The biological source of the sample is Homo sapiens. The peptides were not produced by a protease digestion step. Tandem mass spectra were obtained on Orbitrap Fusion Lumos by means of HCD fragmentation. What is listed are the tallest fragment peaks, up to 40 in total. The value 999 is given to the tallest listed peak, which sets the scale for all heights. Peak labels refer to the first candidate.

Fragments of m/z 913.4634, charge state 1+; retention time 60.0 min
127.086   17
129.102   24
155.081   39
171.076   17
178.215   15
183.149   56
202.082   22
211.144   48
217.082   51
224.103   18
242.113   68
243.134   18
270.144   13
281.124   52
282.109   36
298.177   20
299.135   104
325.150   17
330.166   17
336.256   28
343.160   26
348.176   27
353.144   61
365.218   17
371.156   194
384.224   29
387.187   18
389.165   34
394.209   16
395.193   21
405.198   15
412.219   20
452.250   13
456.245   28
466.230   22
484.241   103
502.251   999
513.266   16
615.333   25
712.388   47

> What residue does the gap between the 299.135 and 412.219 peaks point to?
A difference of 113.084 is observed; it matches leucine or isoleucine (L/I), residue mass 113.084.

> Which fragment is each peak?
  348.176 y3
  405.198 y4
  502.251 y5
  615.333 y6
  712.388 y7
  202.082 b2
  299.135 b3
  412.219 b4
  243.134 y2-H2O
  330.166 y3-H2O
  387.187 y4-H2O
  484.241 y5-H2O
  394.209 b4-H2O
  395.193 b4-NH3
  384.224 a4
  127.086 int PG-CO
  155.081 int PG
  183.149 int PL-CO
  211.144 int PL
  217.082 int SE
  224.103 int PGS-H2O
  242.113 int PGS
  298.177 int SPL
  365.218 int PLPG
  371.156 int PGSE
  452.250 int PLPGS

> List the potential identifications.
NSPLPGSEL
Conf.: 99%
Other possibilities: nothing close

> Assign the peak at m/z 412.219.
Identity of m/z 412.219: b4 - the first 4 residues (NSPL), charge 1+.

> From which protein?
Integrator complex subunit 6-like (INTS6L, Q5JSJ4), residues 149 to 157; number of other genes with the same peptide: 1.

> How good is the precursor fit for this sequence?
The theoretical value, m/z 913.4625, yields a relative error of +0.9 ppm.

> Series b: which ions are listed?
b2, b3 and b4.